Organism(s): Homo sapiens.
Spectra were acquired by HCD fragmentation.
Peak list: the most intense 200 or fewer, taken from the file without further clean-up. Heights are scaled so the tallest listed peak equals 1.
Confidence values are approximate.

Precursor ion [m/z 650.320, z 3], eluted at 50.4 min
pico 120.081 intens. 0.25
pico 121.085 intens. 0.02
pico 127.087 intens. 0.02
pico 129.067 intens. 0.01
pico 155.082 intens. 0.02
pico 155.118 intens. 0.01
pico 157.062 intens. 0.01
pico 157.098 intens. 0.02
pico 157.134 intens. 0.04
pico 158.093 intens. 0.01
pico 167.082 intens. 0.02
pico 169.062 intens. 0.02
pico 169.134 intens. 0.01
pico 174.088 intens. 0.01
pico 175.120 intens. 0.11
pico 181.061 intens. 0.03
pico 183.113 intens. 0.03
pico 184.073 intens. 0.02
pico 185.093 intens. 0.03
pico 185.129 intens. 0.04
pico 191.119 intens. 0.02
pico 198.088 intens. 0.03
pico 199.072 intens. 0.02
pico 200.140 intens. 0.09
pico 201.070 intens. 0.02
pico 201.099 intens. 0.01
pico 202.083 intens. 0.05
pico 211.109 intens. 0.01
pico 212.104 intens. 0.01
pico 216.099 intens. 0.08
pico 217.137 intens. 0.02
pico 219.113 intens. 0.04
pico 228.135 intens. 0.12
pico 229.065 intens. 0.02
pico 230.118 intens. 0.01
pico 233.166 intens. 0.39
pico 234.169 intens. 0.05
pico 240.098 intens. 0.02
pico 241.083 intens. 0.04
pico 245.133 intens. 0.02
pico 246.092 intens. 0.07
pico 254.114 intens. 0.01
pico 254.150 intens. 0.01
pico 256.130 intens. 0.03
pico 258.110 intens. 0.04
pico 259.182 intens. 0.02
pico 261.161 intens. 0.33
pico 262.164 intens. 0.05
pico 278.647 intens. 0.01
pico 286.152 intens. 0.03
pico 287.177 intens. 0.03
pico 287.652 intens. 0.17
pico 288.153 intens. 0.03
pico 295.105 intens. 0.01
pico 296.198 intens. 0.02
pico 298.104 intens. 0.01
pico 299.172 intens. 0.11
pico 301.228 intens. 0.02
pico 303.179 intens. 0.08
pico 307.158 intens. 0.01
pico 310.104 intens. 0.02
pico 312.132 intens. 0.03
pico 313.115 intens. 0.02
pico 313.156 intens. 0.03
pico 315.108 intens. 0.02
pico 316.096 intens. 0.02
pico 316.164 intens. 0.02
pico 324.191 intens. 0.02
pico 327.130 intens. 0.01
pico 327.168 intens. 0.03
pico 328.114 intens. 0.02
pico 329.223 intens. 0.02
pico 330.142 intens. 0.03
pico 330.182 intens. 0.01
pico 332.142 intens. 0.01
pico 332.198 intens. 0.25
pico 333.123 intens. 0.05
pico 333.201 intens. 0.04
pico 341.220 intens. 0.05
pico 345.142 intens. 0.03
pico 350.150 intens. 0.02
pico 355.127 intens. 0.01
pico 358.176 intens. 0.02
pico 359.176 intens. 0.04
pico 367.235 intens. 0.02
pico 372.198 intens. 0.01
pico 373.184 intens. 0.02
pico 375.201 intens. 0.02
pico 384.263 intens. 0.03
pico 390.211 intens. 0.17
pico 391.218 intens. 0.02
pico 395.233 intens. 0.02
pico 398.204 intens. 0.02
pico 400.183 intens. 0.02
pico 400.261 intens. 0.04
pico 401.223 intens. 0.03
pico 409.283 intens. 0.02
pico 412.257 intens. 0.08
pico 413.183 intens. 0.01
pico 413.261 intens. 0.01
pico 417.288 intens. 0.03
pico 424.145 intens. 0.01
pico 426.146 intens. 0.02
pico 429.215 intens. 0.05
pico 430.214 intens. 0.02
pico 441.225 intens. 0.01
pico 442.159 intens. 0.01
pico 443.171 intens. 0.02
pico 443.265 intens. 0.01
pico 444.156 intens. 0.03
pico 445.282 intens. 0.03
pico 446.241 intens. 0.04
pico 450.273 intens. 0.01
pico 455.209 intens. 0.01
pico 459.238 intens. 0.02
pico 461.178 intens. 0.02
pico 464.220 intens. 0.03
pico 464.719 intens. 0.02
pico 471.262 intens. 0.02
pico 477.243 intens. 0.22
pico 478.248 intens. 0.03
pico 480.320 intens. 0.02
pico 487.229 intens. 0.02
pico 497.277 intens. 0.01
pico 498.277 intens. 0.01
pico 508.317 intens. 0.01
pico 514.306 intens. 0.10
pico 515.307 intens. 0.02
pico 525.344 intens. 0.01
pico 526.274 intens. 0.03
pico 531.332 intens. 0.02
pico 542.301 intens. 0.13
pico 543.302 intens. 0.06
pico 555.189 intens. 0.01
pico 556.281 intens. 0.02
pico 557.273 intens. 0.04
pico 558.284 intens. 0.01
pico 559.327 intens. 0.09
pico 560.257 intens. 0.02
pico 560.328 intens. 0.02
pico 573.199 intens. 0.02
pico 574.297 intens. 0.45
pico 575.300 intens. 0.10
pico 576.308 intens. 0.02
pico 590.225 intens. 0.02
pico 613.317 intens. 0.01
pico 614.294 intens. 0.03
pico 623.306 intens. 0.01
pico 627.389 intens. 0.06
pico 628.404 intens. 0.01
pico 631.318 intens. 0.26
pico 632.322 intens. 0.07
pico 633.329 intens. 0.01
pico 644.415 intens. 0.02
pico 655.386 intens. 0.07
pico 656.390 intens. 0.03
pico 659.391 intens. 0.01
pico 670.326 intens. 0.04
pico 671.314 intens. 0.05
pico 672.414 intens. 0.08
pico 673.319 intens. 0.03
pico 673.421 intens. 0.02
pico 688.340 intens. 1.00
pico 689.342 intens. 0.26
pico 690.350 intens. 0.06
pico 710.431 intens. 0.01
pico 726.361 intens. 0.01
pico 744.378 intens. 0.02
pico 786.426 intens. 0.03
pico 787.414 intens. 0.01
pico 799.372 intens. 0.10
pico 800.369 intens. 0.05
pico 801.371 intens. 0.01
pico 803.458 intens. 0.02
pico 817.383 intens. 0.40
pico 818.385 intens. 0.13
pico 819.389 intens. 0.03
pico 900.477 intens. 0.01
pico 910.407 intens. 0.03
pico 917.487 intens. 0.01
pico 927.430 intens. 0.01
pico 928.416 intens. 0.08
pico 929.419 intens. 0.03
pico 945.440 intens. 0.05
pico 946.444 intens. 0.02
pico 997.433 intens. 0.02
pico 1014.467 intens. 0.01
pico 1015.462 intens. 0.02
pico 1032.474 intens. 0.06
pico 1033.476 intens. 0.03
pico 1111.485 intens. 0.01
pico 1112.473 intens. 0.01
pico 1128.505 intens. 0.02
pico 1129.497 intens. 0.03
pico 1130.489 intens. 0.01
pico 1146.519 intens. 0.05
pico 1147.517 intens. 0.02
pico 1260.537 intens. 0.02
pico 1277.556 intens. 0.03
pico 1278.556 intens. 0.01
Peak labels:
175.12	y1
303.18	y2
390.21	y3
477.24	y4
574.30	y5
287.65	y5++
631.32	y6
316.16	y6++
688.34	y7
817.38	y8
945.44	y9
1032.47	y10
1146.52	y11
1277.56	y12
261.16	b2
332.20	b3
445.28	b4
559.33	b5
672.41	b6
803.46	b7
917.49	b8
158.09	y1-NH3
286.15	y2-NH3
372.20	y3-H2O
373.18	y3-NH3
230.12	y4-H2O++
556.28	y5-H2O
557.27	y5-NH3
278.65	y5-H2O++
614.29	y6-NH3
307.16	y6-H2O++
670.33	y7-H2O
671.31	y7-NH3
799.37	y8-H2O
927.43	y9-H2O
928.42	y9-NH3
464.22	y9-H2O++
1014.47	y10-H2O
1128.51	y11-H2O
1129.50	y11-NH3
1260.54	y12-NH3
542.30	b5-NH3
655.39	b6-NH3
786.43	b7-NH3
900.48	b8-NH3
233.17	a2
417.29	a4
531.33	a5
644.42	a6
127.09	internal GP-CO
155.08	internal GP
157.10	internal PS-CO
157.13	internal AL-CO
167.08	internal PS-H2O
174.09	internal NS-CO
184.07	internal NS-H2O
185.09	internal PS
185.13	internal AL
191.12	internal FA-CO
198.09	internal SQ-H2O
200.14	internal LN-CO
202.08	internal NS
212.10	internal GGP
216.10	internal SQ
217.14	internal IM-CO
219.11	internal FA
228.14	internal LN
240.10	internal QE-H2O
245.13	internal IM
246.09	internal MN
258.11	internal QE
299.17	internal ALN
312.13	internal NSQ-H2O
327.13	internal SQE-H2O
330.14	internal NSQ
333.12	internal MNS
341.22	internal LNI
345.14	internal SQE
359.18	internal NIM
400.18	internal PSSQ
412.26	internal ALNI
446.24	internal FALN
120.08	imm(F)
121.09	imm(F) 13C
234.17	a2 13C
262.16	b2 13C
288.15	y5++ 13C
333.20	b3 13C
391.22	y3 13C
413.26	internal ALNI 13C
464.72	y9-H2O++ 13C
478.25	y4 13C
543.30	b5-NH3 13C
560.33	b5 13C
575.30	y5 13C
576.31	y5 13C2
632.32	y6 13C
633.33	y6 13C2
656.39	b6-NH3 13C
673.42	b6 13C
689.34	y7 13C
690.35	y7 13C2
800.37	y8-H2O 13C
801.37	y8-H2O 13C2
818.39	y8 13C
819.39	y8 13C2
929.42	y9-NH3 13C
946.44	y9 13C
1033.48	y10 13C
1147.52	y11 13C
1278.56	y12 13C
Suggested sequence: LFALNIMNSQEGGPSSQR
Est. probability: 90%
Mods: none
Molecular formula: C82H133N25O28S
Calculated mass: 1947.9473 Da
Share of listed intensity explained: 82%
Bonds covered: 16 of 17
Protein: Ena/VASP-like protein (EVL, Q9UI08)
Location: 106-123
Neutral mass: 1947.938 Da
Order not shown by the fragments: L1-F2